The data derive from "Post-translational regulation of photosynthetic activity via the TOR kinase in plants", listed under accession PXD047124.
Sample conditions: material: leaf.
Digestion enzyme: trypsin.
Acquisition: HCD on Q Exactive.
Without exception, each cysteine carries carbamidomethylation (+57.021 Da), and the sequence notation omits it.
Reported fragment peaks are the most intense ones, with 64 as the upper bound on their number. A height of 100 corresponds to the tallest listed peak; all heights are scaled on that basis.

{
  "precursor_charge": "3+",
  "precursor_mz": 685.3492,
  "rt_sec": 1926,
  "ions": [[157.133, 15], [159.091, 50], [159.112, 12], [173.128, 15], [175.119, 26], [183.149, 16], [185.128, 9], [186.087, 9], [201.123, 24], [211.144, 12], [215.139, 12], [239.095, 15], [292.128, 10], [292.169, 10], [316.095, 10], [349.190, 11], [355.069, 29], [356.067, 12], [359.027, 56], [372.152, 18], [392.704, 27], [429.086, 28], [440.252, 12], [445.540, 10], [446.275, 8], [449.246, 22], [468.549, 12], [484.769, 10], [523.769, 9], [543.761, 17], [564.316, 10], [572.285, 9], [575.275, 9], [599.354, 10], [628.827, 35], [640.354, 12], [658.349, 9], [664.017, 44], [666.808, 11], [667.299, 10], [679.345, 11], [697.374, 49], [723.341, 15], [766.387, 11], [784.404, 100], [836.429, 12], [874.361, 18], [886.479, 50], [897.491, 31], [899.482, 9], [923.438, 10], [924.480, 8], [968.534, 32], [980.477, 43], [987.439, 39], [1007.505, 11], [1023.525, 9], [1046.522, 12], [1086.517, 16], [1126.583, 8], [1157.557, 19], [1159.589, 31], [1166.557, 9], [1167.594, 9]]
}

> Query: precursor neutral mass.
Mass (neutral) 2053.026 Da, computed as (m/z − 1.00728) × 3.

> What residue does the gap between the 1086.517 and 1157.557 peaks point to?
The two peaks differ by 71.040; this matches alanine (A), residue mass 71.037.

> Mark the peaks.
175.12 y1 | 446.28 y4 | 292.17 y5²⁺ | 640.35 y6 | 697.37 y7 | 349.19 y7²⁺ | 784.40 y8 | 392.70 y8²⁺ | 897.49 y9 | 449.25 y9²⁺ | 968.53 y10 | 484.77 y10²⁺ | 316.10 b3 | 874.36 b8 | 987.44 b9 | 1086.52 b10 | 543.76 b10²⁺ | 1157.56 b11 | 679.35 b13²⁺ | 766.39 y8-H2O | 664.02 p-CH4SO³⁺

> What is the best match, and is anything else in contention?
(pyro)-QM(ox)GLSDKDIVALSGGHTLGR
Match confidence: secure

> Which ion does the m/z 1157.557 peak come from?
The ion b11 gives the peak at m/z 1157.557; it corresponds to the first 11 residues (QMGLSDKDIVA), charge 1+.